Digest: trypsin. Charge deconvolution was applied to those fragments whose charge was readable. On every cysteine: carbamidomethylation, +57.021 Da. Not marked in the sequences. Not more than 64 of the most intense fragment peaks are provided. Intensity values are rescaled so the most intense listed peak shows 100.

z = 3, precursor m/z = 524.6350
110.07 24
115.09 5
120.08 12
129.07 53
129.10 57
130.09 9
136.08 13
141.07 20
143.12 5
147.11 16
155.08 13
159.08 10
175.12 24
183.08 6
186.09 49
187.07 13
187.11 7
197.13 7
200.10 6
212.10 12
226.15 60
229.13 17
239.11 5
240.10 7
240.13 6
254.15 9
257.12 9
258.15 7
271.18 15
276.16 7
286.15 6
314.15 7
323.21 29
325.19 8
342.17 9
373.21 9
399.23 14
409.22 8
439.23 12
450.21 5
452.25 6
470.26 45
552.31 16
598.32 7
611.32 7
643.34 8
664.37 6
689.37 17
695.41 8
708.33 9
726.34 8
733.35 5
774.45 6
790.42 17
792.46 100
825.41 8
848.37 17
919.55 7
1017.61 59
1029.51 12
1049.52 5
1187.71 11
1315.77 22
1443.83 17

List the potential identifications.
GAGAGAGLPKPPKPPEK (confidence 99%)

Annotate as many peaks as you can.
b2 129.07, y1-18 129.10, y1-17 130.09, y1 147.11, b3 186.09, y3^2 187.11, int. AGA 200.10, int. PK 226.15, a4 229.13, b4-18 239.11, b4 257.12, y2-18 258.15, y2 276.16, a5 286.15, b5 314.15, int. PKP 323.21, y3 373.21, y4-18 452.25, y4 470.26, y6 695.41, y7-18 774.45, y7 792.46, y9 1017.61, y11 1187.71, y13 1315.77, y15 1443.83